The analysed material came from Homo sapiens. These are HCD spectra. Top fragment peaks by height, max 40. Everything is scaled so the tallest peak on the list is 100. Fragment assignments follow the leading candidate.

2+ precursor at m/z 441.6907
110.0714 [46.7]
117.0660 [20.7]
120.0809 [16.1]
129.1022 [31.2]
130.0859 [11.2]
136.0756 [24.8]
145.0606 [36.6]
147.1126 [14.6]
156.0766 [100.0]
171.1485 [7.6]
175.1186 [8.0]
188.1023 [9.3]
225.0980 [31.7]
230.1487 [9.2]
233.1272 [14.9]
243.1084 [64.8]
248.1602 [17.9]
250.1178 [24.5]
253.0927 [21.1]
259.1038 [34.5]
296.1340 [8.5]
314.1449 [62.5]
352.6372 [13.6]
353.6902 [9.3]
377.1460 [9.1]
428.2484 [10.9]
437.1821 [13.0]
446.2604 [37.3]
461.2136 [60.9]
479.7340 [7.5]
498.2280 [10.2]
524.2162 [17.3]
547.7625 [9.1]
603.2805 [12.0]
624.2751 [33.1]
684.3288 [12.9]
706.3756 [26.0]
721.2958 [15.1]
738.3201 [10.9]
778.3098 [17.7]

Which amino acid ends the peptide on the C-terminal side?
Histidine, i.e. H.

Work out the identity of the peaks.
y1 (156.0766); y2 (243.1084); y3 (314.1449); y4 (461.2136); y5 (624.2751); y6 (738.3201); b2 (145.0606); b3 (259.1038); y2-H2O (225.0980); y3-H2O (296.1340); y6-NH3 (721.2958); y7-NH3 (778.3098); a2 (117.0660); imm(H) (110.0714); imm(F) (120.0809); imm(Y) (136.0756)

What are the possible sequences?
SGNYFASH (0.99)